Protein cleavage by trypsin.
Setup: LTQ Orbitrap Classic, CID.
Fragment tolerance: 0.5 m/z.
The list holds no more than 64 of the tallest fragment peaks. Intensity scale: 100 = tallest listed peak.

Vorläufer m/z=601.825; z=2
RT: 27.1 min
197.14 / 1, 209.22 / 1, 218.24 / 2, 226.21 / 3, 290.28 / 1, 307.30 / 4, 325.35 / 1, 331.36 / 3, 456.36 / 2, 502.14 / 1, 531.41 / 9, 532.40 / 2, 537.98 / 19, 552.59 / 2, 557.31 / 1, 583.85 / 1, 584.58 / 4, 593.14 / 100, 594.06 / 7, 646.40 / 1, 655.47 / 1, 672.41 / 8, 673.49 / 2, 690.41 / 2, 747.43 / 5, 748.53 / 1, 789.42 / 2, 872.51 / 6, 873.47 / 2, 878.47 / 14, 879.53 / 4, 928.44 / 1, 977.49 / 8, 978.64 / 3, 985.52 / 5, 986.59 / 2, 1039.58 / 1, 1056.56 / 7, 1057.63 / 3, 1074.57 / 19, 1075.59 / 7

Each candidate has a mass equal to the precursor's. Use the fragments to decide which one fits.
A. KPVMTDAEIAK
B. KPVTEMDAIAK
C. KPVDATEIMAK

A, namely KPVMTDAEIAK. Per candidate, the matched b and y ions number 17 for A, 11 for B and 9 for C.

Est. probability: 99%
Fragment ions:
209.22,b2-NH3
218.24,y2
226.21,b2
307.30,b3-H2O
331.36,y3
531.41,y5
532.40,y5 M+1
537.98,y10++
557.31,b5
593.14,p-H2O++
672.41,b6
673.49,b6 M+1
747.43,y7
748.53,y7 M+1
872.51,b8
873.47,b8 M+1
878.47,y8
879.53,y8 M+1
977.49,y9
978.64,y9 M+1
985.52,b9
986.59,b9 M+1
1074.57,y10
1075.59,y10 M+1